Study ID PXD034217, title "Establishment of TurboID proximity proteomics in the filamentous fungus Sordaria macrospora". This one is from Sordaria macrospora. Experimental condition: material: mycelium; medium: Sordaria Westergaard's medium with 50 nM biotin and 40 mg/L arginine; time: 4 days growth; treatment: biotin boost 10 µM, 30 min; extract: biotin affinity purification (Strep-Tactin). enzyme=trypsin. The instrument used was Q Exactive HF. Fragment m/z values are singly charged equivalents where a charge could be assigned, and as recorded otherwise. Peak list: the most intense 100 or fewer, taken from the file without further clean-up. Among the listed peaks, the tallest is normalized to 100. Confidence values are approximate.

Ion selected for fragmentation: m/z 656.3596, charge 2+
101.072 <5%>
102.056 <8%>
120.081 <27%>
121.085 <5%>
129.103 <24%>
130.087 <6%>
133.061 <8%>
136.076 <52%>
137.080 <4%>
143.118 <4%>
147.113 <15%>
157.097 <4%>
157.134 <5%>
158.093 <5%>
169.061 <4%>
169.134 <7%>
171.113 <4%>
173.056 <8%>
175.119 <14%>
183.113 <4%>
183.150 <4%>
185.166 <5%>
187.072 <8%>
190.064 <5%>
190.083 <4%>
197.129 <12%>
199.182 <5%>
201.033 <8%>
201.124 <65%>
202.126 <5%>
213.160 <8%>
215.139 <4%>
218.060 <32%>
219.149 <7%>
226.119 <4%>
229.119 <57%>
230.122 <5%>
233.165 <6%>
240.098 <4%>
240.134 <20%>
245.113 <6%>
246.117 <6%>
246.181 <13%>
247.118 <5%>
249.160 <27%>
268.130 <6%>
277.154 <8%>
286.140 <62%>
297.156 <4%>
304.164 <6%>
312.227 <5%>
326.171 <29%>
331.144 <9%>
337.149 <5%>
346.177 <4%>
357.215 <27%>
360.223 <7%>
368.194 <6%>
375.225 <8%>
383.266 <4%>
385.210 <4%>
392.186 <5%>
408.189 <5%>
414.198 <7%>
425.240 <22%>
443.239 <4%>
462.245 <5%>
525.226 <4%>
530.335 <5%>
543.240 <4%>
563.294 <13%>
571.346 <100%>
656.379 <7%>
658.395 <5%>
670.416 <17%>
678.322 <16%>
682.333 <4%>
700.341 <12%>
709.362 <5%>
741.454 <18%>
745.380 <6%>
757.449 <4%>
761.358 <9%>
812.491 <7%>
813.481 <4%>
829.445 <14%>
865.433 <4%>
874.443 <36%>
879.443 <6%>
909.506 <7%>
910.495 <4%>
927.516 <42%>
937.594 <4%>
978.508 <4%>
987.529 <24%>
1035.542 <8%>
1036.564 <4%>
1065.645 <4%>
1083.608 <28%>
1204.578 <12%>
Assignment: VEGVS[Formyl]AAVPVEVK (90%)
Modified residues: formylation on S5 | Elemental formula: C58H98N14O20 | Calculated monoisotopic mass: 1310.7082 Da | Mass error: -2.7 ppm | Share of listed intensity explained: 51% | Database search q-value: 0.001
Ions assigned: immonium E 102.056 | y1-H2O 129.103 | y1-NH3 130.087 | int. AV-CO 143.118 | y1 147.113 | int. GV 157.097 | int. EG-H2O 169.061 | int. VP-CO 169.134 | int. AV 171.113 | int. EG 187.072 | int. VP 197.129 | a2 201.124 | a2 isotope 202.126 | b2 229.119 | b2 isotope 230.122 | y2 246.181 | b3-H2O 268.130 | b3 286.140 | int. PVE 326.171 | y3-H2O 357.215 | y3 375.225 | b4 385.210 | int. VPVE 425.240 | y5 571.346 | y6 670.416 | y7 741.454 | y8 812.491 | y9-H2O 909.506 | y9-NH3 910.495 | y9 927.516 | y11 1083.608